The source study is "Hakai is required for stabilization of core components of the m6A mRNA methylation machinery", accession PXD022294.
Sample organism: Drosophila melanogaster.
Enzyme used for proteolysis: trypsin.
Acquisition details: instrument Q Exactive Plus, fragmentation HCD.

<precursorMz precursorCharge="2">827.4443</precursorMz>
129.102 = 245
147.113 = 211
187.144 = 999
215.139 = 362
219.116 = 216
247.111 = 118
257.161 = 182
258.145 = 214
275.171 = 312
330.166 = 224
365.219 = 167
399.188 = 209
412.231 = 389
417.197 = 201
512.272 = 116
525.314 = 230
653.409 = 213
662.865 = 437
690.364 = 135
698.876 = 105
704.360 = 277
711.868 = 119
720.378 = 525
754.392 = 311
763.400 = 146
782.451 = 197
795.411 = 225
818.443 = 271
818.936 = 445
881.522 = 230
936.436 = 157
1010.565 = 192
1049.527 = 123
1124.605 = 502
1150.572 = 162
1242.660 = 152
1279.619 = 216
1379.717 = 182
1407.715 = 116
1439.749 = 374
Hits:
1. TIDSLNEVEKLHQK (prob. 99%)
Modifications: none
Elemental formula: C71H120N20O25
Share of listed intensity explained: 80%
Bonds covered: 12 of 13
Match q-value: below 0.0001
Protein: 26S proteasome non-ATPase regulatory subunit 1 (Rpn2, Q9V3P6)
Position in protein: 322-335
Taxon: Drosophila melanogaster
Measured neutral mass: 1652.874 Da
Peak identities:
ion	m/z
y1-H2O	129.10
y1	147.11
a2	187.14
b2	215.14
y2-H2O	257.16
y2-NH3	258.15
y2	275.17
b3	330.17
b4-H2O	399.19
y3	412.23
b4	417.20
b5-H2O	512.27
y4	525.31
y5	653.41
y11 2+	662.87
b12 2+	690.36
y12-NH3 2+	711.87
y12 2+	720.38
b13 2+	754.39
y6	782.45
precursor-H2O 2+	818.44
precursor-NH3 2+	818.94
y7	881.52
y8	1010.57
y9	1124.61
b11	1242.66
b12	1379.72
y12	1439.75
Apparently also in the isolation window: M[+15.9949]VKETIEQQADAFK/2 at m/z 827.41, with b2 247.11, y3 365.22, y8 936.44, y9 1049.53, y10 1150.57, y11 1279.62, y12 1407.72